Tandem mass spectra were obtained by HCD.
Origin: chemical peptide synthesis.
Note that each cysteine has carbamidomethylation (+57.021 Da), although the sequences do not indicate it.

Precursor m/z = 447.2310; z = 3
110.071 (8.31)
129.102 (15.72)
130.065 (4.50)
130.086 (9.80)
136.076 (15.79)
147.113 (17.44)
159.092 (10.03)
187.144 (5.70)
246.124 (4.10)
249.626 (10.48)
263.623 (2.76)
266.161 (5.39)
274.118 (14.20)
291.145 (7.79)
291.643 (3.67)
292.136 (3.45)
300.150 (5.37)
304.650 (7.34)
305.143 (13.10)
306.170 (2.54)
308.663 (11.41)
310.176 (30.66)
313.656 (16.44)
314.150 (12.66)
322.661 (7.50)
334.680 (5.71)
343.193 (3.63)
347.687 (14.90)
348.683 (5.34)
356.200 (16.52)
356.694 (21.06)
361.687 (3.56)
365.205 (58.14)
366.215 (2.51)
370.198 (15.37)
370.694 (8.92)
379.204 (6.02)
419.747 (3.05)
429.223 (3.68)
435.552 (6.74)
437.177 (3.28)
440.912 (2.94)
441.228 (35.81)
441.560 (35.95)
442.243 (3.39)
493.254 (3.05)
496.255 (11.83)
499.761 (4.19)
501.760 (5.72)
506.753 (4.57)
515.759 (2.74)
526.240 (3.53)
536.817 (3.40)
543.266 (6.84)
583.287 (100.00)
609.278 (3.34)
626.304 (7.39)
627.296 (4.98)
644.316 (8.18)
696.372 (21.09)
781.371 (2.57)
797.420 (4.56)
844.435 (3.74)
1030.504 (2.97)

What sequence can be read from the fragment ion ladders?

Since the precursor at m/z 447.2310 has charge 3+, its neutral mass is 1338.671 Da.

The y ions, taken from the C-terminus, build up from water plus a proton (19.018):
y1 147.113: +128.095 = K
y2 310.176: +163.063 = Y
y3 496.255: +186.079 = W
y4 583.287: +87.032 = S
y5 696.372: +113.085 = L/I
y6 797.420: +101.048 = T
From the final y ion to the full peptide (MH+): 542.26 = an unread stretch

b ladder, read from the N-terminal end, beginning with a proton (1.007):
b2 266.161: +265.154 = a gap (could be H + K, in either order)
b3 429.223: +163.062 = Y
b4 543.266: +114.043 = N
b5 644.316: +101.050 = T
b7 844.435: +200.119 = a gap (could be L/I + S, or T + V, in either order)
b8 1030.504: +186.069 = W
Last b ion to MH+ minus water: 291.16 = a gap (could be K + Y, in either order)

Sequence with mass gaps: <gap 265.154>YNTLSWYK. I and L are not distinguished.

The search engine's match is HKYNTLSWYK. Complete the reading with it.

HK weighs 265.154, for the gap of 265.154.
Total: 1338.672 Da calculated, 1338.671 Da from the precursor.

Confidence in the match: 0.99
Matched peaks: imm(H) = 110.07 | y1-H2O+ = 129.10 | y1-NH3+ = 130.09 | imm(Y) = 136.08 | y1+ = 147.11 | imm(W) = 159.09 | int. SW-CO = 246.12 | b4-NH3++ = 263.62 | b2+ = 266.16 | int. SW = 274.12 | y2+ = 310.18 | b5-H2O++ = 313.66 | b5-NH3++ = 314.15 | b5++ = 322.66 | b6-H2O++ = 370.20 | b6-NH3++ = 370.69 | b6++ = 379.20 | b3+ = 429.22 | parent-H2O+++ = 441.23 | parent-NH3+++ = 441.56 | y3+ = 496.26 | b8-H2O++ = 506.75 | b8++ = 515.76 | b4-NH3+ = 526.24 | b4+ = 543.27 | y4+ = 583.29 | b5-H2O+ = 626.30 | b5+ = 644.32 | y5+ = 696.37 | y6+ = 797.42 | b7+ = 844.44 | b8+ = 1030.50